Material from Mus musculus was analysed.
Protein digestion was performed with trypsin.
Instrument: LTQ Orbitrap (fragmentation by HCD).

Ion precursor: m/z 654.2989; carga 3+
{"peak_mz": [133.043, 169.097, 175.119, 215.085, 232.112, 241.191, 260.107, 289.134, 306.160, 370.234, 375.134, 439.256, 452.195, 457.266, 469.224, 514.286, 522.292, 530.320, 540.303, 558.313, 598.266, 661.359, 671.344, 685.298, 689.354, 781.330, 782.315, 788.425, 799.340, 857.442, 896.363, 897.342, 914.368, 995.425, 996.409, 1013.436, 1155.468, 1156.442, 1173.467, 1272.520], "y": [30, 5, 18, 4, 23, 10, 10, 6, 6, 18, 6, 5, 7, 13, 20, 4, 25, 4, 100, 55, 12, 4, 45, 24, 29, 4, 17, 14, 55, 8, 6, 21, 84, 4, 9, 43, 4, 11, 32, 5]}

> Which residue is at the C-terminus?
The residue is arginine (R).

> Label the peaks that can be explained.
y1 at 175.119, y2 at 306.160, y3 at 469.224, y4 at 598.266, y5 at 685.298, y6 at 799.340, y7 at 914.368, y8 at 1013.436, y9 at 1173.467, b2 at 241.191, b3 at 370.234, b4 at 457.266, b5 at 558.313, b6 at 689.354, b7 at 788.425, y2-NH3 at 289.134, y3-NH3 at 452.195, y6-H2O at 781.330, y6-NH3 at 782.315, y7-H2O at 896.363, y7-NH3 at 897.342, y8-H2O at 995.425, y8-NH3 at 996.409, y9-NH3 at 1156.442, b4-H2O at 439.256, b5-H2O at 540.303, b6-H2O at 671.344, a5 at 530.320, a6 at 661.359, int VC(cam)-CO at 232.112, int VC(cam) at 260.107, int C(cam)VD at 375.134, immonium C(cam) at 133.043

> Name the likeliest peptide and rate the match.
1. (me2)-VLESTMVC(cam)VDNSEYMR (0.90)

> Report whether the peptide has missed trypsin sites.
None were missed.

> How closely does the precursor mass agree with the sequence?
From the calculated m/z, 654.2986, an error of +0.4 ppm follows.

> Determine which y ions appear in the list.
y1, y2, y3, y4, y5, y6, y7, y8 and y9.

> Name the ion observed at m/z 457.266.
m/z 457.266 represents b4, namely the first 4 residues (VLES), charge 1+.